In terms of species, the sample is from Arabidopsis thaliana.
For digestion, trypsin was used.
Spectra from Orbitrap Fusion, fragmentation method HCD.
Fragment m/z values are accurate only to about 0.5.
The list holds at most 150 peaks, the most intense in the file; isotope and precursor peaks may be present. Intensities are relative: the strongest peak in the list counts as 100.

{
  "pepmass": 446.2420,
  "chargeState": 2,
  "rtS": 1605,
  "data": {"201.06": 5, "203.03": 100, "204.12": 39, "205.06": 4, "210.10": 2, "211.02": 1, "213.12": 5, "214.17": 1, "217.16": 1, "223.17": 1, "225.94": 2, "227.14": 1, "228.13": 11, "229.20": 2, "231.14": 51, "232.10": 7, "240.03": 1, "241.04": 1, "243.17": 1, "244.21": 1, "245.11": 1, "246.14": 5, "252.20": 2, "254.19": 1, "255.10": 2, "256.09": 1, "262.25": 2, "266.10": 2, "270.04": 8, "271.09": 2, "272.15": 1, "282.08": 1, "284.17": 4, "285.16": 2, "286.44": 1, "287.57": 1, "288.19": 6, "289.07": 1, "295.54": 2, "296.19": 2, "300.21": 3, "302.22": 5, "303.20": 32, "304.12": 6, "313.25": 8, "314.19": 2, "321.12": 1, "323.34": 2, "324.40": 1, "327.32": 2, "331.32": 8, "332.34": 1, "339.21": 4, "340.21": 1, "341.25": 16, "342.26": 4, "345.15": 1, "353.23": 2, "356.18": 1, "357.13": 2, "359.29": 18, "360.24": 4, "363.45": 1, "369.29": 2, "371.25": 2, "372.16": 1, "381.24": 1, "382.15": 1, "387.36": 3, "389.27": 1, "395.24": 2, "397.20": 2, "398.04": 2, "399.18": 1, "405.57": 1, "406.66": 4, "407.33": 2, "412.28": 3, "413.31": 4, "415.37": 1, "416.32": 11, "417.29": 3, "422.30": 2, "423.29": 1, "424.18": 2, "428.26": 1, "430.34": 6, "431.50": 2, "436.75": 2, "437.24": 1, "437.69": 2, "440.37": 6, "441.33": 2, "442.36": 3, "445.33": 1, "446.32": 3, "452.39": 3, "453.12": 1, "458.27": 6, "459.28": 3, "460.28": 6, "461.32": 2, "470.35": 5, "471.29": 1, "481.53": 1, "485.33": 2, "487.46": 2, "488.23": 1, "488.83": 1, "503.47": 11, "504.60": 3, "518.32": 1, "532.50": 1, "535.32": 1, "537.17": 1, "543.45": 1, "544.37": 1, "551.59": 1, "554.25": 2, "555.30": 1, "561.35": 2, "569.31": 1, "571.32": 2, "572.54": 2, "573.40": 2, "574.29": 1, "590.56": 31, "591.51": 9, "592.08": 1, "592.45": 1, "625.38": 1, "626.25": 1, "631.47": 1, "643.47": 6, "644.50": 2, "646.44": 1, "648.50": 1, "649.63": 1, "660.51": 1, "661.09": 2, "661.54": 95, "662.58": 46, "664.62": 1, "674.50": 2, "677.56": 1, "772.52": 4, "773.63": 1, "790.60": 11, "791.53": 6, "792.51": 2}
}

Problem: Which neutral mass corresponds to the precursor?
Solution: M = (m/z − 1.00728) × 2 = 890.469 Da.

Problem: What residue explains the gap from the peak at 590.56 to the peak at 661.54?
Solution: The gap comes to 70.98. The residue that fits is alanine (A), residue mass 71.04.

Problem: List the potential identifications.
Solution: {"TEASSLVGK": 0.99}

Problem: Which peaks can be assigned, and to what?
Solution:
203.03 a2
213.12 b2-H2O
231.14 b2
284.17 b3-H2O
302.22 b3
303.20 y3
331.32 y7(2+)
416.32 y4
417.29 y4 iso1
458.27 b5-H2O
503.47 y5
504.60 y5 iso1
590.56 y6
591.51 y6 iso1
643.47 y7-H2O
661.54 y7
662.58 y7 iso1
772.52 y8-H2O
773.63 y8-H2O iso1
790.60 y8
791.53 y8 iso1